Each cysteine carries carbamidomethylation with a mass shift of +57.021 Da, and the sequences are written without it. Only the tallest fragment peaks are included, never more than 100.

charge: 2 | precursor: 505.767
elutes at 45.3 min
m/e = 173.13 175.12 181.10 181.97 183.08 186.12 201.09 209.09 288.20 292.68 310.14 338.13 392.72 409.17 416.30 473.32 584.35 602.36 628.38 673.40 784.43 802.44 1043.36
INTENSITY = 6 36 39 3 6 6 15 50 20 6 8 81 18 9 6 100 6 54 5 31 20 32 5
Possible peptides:
- [-17.0265]-QPEAEGKIR (almost certain)
Modifications: cyclisation to pyroglutamate on the N-terminus
Chemical formula: C43H71N13O15
Calculated mass: 1009.5193 Da
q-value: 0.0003
Stretches of unproven order: Q1-P2
Fragment annotation:
y1 175.12
y2 288.20
y3 416.30
y4 473.32
y5 602.36
y6 673.40
y7 802.44
b2 209.09
b3 338.13
b4 409.17
y5-H2O 584.35
y5-H2O++ 292.68
y7-H2O 784.43
y7-H2O++ 392.72
a2 181.10
a3 310.14
EA-H2O internal 183.08
GK internal 186.12
EA internal 201.09

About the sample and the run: Sample details: organism: Trichodesmium; material: colonies of mixed morphology; setting: open ocean surface, subtropical Atlantic; extract: SDS protein extract, tryptic digest. Peptides were generated by digestion with trypsin. Acquisition was done on Q Exactive HF.